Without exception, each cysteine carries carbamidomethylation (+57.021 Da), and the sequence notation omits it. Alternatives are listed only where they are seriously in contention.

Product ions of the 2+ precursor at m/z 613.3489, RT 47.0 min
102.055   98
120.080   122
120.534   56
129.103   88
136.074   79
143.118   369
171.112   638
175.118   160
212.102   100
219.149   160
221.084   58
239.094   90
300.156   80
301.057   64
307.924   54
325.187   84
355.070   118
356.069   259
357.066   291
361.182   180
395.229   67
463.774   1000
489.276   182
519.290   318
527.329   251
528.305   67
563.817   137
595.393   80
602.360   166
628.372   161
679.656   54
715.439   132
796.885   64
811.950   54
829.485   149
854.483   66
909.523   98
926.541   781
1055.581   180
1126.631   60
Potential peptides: {"VAEPNLLKGER": "99%"}
PTMs: none
Formula: C53H92N16O17
Theoretical neutral mass: 1224.6826 Da
Precursor mass error: +0.5 ppm
Cleavages seen: 9 of 10
Order not fixed by the main ion series: G9-E10
Fragment matches: 175.118 is y1, 361.182 is y3, 489.276 is y4, 602.360 is y5, 715.439 is y6, 829.485 is y7, 926.541 is y8, 463.774 is y8^2+, 1055.581 is y9, 1126.631 is y10, 563.817 is y10^2+, 171.112 is b2, 300.156 is b3, 909.523 is y8-NH3, 519.290 is y9-H2O^2+, 143.118 is a2, 212.102 is int PN, 325.187 is int PNL, 102.055 is immonium E

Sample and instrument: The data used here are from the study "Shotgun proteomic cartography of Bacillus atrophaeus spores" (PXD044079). This one is from Bacillus atrophaeus ATCC 9372. Conditions of this sample: strain: ATCC 9372; material: spores; extract: SDS-PAGE single band, trypsin digest. Protease: trypsin. Tandem mass spectra were obtained on Q Exactive HF.